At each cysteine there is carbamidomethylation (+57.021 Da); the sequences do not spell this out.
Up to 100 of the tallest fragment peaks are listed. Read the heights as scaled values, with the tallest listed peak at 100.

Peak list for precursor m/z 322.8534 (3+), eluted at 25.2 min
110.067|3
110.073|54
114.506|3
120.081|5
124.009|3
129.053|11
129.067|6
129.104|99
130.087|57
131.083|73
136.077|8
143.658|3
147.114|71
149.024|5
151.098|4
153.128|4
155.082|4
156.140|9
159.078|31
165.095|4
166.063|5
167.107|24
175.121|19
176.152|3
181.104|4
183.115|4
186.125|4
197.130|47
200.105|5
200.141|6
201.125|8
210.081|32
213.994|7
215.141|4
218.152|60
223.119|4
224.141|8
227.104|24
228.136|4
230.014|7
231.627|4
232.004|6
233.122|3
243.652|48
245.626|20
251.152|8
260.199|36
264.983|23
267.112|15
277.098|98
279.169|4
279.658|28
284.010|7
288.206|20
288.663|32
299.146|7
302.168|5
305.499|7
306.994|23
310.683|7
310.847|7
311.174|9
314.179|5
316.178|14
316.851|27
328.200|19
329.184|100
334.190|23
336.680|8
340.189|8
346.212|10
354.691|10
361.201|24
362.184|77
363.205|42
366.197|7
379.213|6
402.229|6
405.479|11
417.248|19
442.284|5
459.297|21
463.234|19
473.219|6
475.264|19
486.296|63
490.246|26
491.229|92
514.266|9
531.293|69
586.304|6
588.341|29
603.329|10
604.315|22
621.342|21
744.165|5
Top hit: QLHELQAK [99%]
PTMs: none
Molecular formula: C42H71N13O13
Theoretical neutral mass: 965.5294 Da
Precursor error: +9.2 ppm
Intensity explained: 49%
Bonds covered: 6 of 7
From protein: PHD finger protein 21A (PHF21A, Q96BD5)
Protein positions: 36-43
Precursor neutral mass: 965.538 Da
Order not shown by the fragments: Q1-L2
Peak annotations:
110.073  immonium H
129.104  y1-18
130.087  y1-17
147.114  y1
165.095  y3-17(2+)
181.104  b3-18(2+)
200.105  int(QA)
200.141  y2-18
201.125  y2-17
218.152  y2
224.141  b2-18
245.626  b4-18(2+)
251.152  int(LH)
267.112  int(HE)
302.168  b5-18(2+)
311.174  b5(2+)
316.851  parent-18(3+)
328.200  y3-18
329.184  y3-17
346.212  y3
354.691  y6-17(2+)
361.201  b3-18
362.184  b3-17
363.205  y6(2+)
366.197  b6-18(2+)
379.213  b3
459.297  y4
490.246  b4-18
491.229  b4-17
588.341  y5
603.329  b5-18
604.315  b5-17
621.342  b5

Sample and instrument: The sample analysed here came from Homo sapiens. Digestion protease: trypsin. The technique used to fragment the peptides was HCD.